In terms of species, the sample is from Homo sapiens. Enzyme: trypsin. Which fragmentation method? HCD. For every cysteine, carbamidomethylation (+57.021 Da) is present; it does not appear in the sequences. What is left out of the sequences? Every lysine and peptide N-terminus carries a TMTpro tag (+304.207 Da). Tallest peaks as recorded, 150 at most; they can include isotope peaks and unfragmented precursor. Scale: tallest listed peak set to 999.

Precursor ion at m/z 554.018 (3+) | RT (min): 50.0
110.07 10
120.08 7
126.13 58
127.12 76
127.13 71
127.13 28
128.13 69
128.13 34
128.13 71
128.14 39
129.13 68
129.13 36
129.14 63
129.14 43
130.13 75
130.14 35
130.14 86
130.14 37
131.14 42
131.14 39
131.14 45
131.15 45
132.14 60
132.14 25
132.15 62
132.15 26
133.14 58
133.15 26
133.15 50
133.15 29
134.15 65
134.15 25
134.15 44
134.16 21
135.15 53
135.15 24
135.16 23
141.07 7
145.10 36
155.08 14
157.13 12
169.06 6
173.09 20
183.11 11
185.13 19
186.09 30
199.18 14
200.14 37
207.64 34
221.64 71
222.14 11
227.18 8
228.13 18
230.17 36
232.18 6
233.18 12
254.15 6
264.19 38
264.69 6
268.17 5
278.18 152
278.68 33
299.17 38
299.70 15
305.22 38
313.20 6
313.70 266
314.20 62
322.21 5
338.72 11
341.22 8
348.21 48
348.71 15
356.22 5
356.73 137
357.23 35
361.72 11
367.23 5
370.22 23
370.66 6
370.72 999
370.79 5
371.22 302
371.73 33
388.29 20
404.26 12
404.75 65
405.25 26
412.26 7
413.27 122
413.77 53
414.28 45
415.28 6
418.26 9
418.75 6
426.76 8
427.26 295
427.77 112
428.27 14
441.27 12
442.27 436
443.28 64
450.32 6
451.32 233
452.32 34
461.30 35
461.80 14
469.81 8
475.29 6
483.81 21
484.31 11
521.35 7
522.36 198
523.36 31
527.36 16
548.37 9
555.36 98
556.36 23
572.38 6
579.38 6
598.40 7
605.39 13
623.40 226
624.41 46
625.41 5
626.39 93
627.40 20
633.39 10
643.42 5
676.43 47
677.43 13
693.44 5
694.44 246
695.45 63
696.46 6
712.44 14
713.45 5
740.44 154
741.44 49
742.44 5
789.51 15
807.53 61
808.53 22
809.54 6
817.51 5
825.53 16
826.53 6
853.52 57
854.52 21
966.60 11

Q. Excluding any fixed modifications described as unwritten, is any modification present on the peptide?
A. Negative.

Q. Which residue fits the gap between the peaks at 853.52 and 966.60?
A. The match is leucine or isoleucine (L/I): gap 113.08, residue mass 113.08.

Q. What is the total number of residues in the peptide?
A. Peptide length = 10 residues.

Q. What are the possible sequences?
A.
1) HIANLLATAK [99%]

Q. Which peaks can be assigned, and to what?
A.
imm. H 110.07
reporter ion 126.13
reporter ion 127.12
reporter ion 127.13
reporter ion 127.13
reporter ion 128.13
reporter ion 128.13
reporter ion 128.13
reporter ion 128.14
reporter ion 129.13
reporter ion 129.13
reporter ion 129.14
reporter ion 129.14
reporter ion 130.13
reporter ion 130.14
reporter ion 130.14
reporter ion 130.14
reporter ion 131.14
reporter ion 131.14
reporter ion 131.14
reporter ion 131.15
reporter ion 132.14
reporter ion 132.14
reporter ion 132.15
reporter ion 132.15
reporter ion 133.14
reporter ion 133.15
reporter ion 133.15
reporter ion 133.15
reporter ion 134.15
reporter ion 134.15
reporter ion 134.15
reporter ion 134.16
reporter ion 135.15
reporter ion 135.15
reporter ion 135.16
internal AT-CO 145.10
internal AT-H2O 155.08
internal IA-CO 157.13
internal AT 173.09
internal IA 185.13
internal AN 186.09
internal LL-CO 199.18
internal NL-CO 200.14
b1^2 221.64
b1^2 iso1 222.14
internal LL 227.18
internal NL 228.13
b2^2 278.18
b2^2 iso1 278.68
internal IAN 299.17
whole tag 305.22
b3^2 313.70
b3^2 iso1 314.20
y4-H2O^2 338.72
internal NLL 341.22
b4-H2O^2 361.72
b4^2 370.72
b4^2 iso1 371.22
b4^2 iso2 371.73
internal IANL 412.26
a1 414.28
a1 iso1 415.28
b5-H2O^2 418.26
b5-NH3^2 418.75
b5^2 427.26
b5^2 iso1 427.77
b5^2 iso2 428.27
b1 442.27
b1 iso1 443.28
y1 451.32
y1 iso1 452.32
b6-NH3^2 475.29
b6^2 483.81
b6^2 iso1 484.31
y2 522.36
y2 iso1 523.36
a2 527.36
a3 598.40
y3-H2O 605.39
y3 623.40
y3 iso1 624.41
y3 iso2 625.41
b3 626.39
b3 iso1 627.40
y4-H2O 676.43
y4-H2O iso1 677.43
y4 694.44
y4 iso1 695.45
a4 712.44
a4 iso1 713.45
b4 740.44
b4 iso1 741.44
b4 iso2 742.44
y5-H2O 789.51
y5 807.53
y5 iso1 808.53
y5 iso2 809.54
a5 825.53
a5 iso1 826.53
b5 853.52
b5 iso1 854.52
b6 966.60

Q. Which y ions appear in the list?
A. y1, y2, y3, y4 and y5.

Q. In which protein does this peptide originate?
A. NAD-capped RNA hydrolase NUDT12 (NUDT12, Q9BQG2), residues 93 to 102.